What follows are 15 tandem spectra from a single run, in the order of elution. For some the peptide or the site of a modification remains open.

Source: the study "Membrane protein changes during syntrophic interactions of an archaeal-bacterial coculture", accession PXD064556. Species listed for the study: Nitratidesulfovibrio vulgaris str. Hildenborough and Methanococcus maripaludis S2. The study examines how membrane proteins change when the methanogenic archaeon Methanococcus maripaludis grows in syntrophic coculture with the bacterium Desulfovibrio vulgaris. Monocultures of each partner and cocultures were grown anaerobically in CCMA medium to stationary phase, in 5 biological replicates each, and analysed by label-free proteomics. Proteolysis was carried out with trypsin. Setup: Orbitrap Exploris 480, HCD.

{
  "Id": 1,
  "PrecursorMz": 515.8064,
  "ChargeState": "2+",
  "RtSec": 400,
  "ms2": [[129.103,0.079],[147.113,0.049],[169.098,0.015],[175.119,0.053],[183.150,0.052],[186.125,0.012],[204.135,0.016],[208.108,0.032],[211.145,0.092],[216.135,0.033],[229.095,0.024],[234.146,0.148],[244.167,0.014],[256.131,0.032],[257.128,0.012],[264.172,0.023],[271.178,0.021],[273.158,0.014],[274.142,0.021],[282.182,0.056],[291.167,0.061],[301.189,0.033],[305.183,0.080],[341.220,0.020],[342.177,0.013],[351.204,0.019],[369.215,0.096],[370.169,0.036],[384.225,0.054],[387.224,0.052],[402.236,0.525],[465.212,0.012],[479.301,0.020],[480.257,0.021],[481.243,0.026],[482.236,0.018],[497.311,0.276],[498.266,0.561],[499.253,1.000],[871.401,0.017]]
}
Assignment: not identified

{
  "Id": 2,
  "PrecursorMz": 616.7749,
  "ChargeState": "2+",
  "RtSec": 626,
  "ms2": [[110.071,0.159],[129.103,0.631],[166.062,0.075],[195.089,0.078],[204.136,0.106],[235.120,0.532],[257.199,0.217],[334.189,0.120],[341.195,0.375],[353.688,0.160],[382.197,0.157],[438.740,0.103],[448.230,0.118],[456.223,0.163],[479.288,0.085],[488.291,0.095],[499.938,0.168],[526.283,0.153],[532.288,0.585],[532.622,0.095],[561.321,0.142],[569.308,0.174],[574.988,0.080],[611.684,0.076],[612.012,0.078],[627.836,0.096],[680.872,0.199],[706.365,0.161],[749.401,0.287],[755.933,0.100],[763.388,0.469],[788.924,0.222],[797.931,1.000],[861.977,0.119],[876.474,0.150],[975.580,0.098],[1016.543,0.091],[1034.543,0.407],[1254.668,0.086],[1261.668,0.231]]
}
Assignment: KSTFYDGDDGK, probability 35% / none of these, probability 65%
Assignments: y1-H2O 129.10; y2 204.14
Probable second peptide in the scan: KKPHVNIGTIGHIDHGK (3+, m/z 617.69): b2 257.20; y3 341.20; y4 456.22; y5 569.31; y6 706.37; y7 763.39; y8 876.47; b9 975.58; y10 1034.54; y12 1261.67

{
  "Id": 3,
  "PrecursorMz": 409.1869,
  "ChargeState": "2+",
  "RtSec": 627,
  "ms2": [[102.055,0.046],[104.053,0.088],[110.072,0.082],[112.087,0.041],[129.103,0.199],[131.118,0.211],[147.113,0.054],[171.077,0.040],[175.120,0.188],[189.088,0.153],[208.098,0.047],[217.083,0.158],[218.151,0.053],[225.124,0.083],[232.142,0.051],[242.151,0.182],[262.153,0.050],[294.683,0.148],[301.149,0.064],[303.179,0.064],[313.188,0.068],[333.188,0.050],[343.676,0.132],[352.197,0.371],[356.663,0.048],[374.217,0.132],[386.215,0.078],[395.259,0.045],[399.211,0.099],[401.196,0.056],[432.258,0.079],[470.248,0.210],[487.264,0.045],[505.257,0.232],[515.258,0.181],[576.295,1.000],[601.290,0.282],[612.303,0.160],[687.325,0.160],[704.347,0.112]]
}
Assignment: EMSTHGR, probability 45% / ESMTHGR, probability 5% / none of these, probability 50%
Assignments (top candidate): y4 470.25; y1 175.12; imm. M 104.05; imm. H 110.07; y2 232.14; a1 102.06; imm. R-NH3 112.09
Probable second peptide in the scan: LQAMAAGR (2+, m/z 409.23): b2 242.15; y3 303.18; b3 313.19; y4 374.22; y5 505.26; y6 576.30; y7 704.35

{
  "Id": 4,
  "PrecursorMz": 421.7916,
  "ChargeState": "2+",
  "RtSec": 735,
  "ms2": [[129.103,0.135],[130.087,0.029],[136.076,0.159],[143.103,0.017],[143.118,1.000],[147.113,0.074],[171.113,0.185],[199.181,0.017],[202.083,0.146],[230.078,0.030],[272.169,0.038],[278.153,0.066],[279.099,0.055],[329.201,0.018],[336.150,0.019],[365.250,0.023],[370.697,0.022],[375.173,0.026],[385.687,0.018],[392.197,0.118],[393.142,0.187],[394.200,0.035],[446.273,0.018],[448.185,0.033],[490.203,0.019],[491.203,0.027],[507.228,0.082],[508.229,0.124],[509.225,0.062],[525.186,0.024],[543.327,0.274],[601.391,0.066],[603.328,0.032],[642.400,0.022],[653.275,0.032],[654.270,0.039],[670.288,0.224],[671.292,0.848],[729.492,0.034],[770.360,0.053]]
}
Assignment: IKEIIVK, probability 40% / IKEIVIK, probability 5% / none of these, probability 55%
Assignments (top candidate): y1-H2O 129.10; y1 147.11; y5 601.39; y6 729.49; y1-NH3 130.09; y6^2 365.25

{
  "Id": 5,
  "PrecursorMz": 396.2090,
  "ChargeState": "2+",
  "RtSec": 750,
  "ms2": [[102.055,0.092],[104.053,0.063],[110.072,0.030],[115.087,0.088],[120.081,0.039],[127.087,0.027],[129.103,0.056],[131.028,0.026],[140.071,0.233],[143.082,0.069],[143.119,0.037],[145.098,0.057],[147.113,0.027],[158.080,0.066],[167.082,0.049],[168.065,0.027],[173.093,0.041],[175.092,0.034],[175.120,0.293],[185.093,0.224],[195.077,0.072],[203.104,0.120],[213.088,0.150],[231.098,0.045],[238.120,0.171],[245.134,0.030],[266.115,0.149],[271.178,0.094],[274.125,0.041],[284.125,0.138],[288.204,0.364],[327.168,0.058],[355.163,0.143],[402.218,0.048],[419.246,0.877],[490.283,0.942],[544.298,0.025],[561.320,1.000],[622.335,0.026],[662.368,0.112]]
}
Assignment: ETAAMLR, probability 99%
Modifications: none
Formula: C32H58N10O11S
Explained intensity: 78%
Source protein: AP endonuclease, family 2 (DVU_0538, Q72EN9)
Protein positions: 46-52
Taxon: Nitratidesulfovibrio vulgaris
Assignments: y5 561.32; y4 490.28; y3 419.25; y2 288.20; y1 175.12; b2-H2O 213.09; b4-H2O 355.16; b3-H2O 284.13; a2 203.10; y6 662.37; y2-NH3 271.18; a1 102.06; AA-CO internal 115.09; AA internal 143.08; imm. M 104.05; TA-CO internal 145.10; y3-NH3 402.22; b2 231.10; TA internal 173.09; AAM internal 274.13; ML internal 245.13; y5-NH3 544.30

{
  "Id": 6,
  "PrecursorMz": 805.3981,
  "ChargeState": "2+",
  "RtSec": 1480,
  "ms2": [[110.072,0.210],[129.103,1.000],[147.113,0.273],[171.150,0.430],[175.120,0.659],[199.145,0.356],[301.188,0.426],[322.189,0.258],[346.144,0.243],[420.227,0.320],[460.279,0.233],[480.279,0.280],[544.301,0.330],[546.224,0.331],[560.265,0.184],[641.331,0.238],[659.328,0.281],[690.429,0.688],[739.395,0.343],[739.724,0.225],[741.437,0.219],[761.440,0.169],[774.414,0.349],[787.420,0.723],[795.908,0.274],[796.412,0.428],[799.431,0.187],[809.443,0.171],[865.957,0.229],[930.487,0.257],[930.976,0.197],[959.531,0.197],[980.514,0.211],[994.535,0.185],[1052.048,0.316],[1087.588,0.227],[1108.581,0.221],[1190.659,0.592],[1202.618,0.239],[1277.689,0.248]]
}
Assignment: unidentified

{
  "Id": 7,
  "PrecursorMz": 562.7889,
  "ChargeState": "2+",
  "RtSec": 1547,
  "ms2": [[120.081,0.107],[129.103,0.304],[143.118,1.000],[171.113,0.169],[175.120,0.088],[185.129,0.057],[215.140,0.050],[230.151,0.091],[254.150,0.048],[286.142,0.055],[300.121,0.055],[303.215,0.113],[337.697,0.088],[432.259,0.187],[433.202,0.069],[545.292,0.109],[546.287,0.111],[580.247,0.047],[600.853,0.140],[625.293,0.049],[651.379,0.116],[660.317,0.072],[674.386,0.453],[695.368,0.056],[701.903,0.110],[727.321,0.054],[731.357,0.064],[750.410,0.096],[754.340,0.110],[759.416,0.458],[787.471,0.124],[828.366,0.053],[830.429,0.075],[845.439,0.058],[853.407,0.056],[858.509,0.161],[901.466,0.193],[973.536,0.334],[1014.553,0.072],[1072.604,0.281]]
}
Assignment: ASLVESFSER, probability 85% / ITGEEYEKR, probability 5%
Modifications: none
Formula: C48H77N13O18
Explained intensity: 8%
Source protein: Sigma-54 dependent transcriptional regulator/response regulator (DVU_0946, Q72DI3)
Protein positions: 421-430
Taxon: Nitratidesulfovibrio vulgaris
Assignments (top candidate): y6 754.34; imm. F 120.08; y1 175.12; y7 853.41; y5 625.29; b3-H2O 254.15
Probable second peptide in the scan: GIDTTKVDALLEERK (3+, m/z 563.32): b2 171.11; b3 286.14; y2 303.22; y3 432.26; y5 674.39; y6 787.47; b8 830.43; y7 858.51; b9 901.47; y8 973.54; b10 1014.55; y9 1072.60

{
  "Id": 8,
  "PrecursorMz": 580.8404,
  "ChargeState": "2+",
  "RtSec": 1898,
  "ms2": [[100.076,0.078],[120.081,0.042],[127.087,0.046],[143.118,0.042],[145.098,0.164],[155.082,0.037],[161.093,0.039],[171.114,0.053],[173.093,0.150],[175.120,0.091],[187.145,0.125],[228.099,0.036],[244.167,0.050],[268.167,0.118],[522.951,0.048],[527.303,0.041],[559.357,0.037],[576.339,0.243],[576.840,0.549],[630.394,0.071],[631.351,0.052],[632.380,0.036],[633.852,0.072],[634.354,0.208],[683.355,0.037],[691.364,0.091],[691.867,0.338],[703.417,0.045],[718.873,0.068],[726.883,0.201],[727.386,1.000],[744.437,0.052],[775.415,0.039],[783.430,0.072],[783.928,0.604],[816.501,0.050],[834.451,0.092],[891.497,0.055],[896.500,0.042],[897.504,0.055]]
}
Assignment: AVVFLGELGQK, probability 55% / TSGVLAFQIPK, probability 10% / none of these, probability 35%
Assignments (top candidate): y7-NH3 727.39; y8 891.50; b2 171.11; y6 631.35; y7 744.44; a2 143.12; imm. F 120.08

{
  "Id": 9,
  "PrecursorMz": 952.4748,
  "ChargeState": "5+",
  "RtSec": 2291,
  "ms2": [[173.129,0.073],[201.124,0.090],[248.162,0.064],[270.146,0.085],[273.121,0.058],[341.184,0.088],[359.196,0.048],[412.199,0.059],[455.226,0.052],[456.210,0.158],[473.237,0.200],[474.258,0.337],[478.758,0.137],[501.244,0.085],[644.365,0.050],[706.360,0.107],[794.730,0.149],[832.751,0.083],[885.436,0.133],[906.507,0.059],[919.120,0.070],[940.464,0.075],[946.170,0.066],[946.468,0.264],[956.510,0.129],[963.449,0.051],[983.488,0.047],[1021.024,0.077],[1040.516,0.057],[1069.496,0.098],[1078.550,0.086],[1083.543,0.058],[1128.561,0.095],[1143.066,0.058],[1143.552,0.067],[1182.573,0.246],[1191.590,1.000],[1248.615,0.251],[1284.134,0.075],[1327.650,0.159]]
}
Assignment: unknown

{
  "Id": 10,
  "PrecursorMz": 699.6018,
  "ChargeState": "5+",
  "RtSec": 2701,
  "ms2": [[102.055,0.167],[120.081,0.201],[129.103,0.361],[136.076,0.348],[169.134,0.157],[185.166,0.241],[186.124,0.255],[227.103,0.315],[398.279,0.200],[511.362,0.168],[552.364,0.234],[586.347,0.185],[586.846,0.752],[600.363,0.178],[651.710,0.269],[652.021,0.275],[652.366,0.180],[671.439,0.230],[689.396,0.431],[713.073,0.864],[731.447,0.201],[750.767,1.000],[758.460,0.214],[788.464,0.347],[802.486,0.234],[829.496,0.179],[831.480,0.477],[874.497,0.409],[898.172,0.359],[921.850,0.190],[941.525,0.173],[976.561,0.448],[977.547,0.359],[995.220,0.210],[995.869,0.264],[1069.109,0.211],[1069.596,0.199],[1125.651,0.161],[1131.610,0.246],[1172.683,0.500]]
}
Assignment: unassigned

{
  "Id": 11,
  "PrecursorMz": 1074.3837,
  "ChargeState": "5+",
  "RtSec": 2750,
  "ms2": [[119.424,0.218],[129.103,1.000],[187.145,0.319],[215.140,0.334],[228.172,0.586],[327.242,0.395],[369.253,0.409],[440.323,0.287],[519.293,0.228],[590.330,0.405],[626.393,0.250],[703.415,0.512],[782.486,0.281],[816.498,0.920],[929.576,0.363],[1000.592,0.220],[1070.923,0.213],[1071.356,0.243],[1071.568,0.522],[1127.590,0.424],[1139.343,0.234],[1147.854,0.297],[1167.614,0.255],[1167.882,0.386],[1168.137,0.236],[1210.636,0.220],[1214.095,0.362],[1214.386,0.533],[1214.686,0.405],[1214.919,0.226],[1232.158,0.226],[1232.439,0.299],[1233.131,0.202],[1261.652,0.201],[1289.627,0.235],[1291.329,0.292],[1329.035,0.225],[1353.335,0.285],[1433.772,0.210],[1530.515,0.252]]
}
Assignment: unassigned

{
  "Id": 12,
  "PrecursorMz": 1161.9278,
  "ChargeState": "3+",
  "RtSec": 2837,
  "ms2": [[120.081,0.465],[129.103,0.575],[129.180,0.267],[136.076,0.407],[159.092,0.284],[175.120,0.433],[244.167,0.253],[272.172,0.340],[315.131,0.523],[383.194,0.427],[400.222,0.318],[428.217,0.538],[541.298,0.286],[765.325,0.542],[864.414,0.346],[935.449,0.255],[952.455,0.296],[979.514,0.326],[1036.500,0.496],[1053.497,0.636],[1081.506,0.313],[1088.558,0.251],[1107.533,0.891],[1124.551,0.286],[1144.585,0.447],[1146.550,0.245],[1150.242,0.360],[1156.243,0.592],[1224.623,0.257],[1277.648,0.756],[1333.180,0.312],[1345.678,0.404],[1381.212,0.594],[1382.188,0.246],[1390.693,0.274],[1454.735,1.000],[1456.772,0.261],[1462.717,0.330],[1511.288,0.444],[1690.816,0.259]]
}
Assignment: no confident match

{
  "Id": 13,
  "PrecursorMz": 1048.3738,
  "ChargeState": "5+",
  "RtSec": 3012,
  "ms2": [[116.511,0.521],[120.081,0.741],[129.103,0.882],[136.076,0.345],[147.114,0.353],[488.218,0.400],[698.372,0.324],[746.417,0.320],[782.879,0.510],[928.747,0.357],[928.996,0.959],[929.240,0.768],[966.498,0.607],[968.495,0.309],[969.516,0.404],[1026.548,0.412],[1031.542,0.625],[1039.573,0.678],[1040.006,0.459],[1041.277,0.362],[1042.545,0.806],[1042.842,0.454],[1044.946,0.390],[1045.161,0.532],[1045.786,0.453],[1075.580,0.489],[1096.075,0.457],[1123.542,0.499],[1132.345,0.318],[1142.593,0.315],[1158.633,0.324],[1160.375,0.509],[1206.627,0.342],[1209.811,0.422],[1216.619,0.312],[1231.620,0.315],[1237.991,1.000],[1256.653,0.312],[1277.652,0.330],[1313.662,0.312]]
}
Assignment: unidentified

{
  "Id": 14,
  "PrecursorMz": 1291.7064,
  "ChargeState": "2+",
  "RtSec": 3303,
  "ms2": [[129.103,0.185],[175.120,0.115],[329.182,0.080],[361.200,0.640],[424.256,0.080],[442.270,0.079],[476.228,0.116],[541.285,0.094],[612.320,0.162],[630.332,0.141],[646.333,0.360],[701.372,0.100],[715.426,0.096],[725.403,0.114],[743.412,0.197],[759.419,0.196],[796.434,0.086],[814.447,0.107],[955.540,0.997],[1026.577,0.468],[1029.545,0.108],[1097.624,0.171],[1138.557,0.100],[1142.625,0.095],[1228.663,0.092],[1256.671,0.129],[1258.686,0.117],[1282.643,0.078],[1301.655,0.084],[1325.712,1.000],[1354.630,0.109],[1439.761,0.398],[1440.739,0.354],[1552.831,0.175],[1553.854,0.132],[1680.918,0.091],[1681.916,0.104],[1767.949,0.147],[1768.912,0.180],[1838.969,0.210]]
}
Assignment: unassigned

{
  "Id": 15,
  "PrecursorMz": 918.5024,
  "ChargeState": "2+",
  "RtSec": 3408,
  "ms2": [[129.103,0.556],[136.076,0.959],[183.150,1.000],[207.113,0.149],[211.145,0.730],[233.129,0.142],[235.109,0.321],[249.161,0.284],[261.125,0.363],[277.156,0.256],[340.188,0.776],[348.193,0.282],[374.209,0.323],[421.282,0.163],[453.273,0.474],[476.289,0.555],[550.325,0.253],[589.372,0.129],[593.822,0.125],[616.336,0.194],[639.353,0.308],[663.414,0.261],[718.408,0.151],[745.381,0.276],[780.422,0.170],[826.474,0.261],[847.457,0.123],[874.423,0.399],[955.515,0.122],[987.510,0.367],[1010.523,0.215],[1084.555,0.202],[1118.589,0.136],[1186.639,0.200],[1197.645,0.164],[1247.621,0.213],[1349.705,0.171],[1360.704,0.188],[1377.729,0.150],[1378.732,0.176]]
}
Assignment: IYGNNVEKVTELSKNK, probability 20% / IYGNNVEKVTEISKNK, probability 20% / LYGNNVEKVTELSKNK, probability 20% / none of these, probability 40%
Assignments (top candidate): imm. Y 136.08; y1-H2O 129.10; y4 476.29; a2 249.16; b2 277.16; b11 1247.62; b12 1360.70; y14^2 780.42; y6 718.41; b10 1118.59; y5 589.37